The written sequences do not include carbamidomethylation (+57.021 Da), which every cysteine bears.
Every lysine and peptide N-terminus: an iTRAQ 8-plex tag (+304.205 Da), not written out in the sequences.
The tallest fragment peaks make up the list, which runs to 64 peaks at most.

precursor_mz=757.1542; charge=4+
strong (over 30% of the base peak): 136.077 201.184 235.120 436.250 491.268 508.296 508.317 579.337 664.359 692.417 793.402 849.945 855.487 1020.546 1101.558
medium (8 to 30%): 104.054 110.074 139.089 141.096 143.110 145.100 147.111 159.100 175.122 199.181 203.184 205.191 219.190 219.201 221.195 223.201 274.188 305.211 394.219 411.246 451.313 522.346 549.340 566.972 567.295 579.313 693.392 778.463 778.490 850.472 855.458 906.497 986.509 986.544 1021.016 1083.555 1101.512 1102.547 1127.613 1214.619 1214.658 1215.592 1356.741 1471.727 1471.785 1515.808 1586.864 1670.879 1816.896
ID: MLDEMKDNLLLDMYLAPHVR
How sure: high, 99%
Other contenders: n/a
Molecular formula: C120[13C]14H221N33[15N]2O37S3
Monoisotopic mass: 3024.6060 Da
Explained intensity: 65%
Backbone bonds with an ion: 17 of 19
Source protein: PCI domain-containing protein (GPS1, A0ABI7XVV1)
Protein positions: 531-550
Organism: Felis catus
Order taken from the database: M5-K6, N8-L9
Peaks accounted for: y1 at 175.122 | y2 at 274.188 | y3 at 411.246 | y4 at 508.296 | y5 at 579.337 | y6 at 692.417 | y7 at 855.487 | y8 at 986.509 | y9 at 1101.558 | y10 at 1214.619 | b1 at 436.250 | b2 at 549.340 | b3 at 664.359 | b4 at 793.402 | b6 at 1356.741 | b7 at 1471.785 | b9++ at 849.945 | b10++ at 906.497 | b12++ at 1020.546 | y3-NH3 at 394.219 | y4-NH3 at 491.268 | y9-H2O at 1083.555 | int(PH) at 235.120 | int(EMK) at 693.392 | immonium M at 104.054 | immonium H at 110.074 | immonium Y at 136.077 | cleaved tag at 305.211

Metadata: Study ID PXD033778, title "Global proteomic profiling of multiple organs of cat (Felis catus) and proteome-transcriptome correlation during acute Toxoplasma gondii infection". Biological source: Felis catus. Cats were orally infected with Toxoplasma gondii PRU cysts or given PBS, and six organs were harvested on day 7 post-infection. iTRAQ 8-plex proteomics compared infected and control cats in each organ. The proteins had been digested by trypsin. MS used: TripleTOF 5600.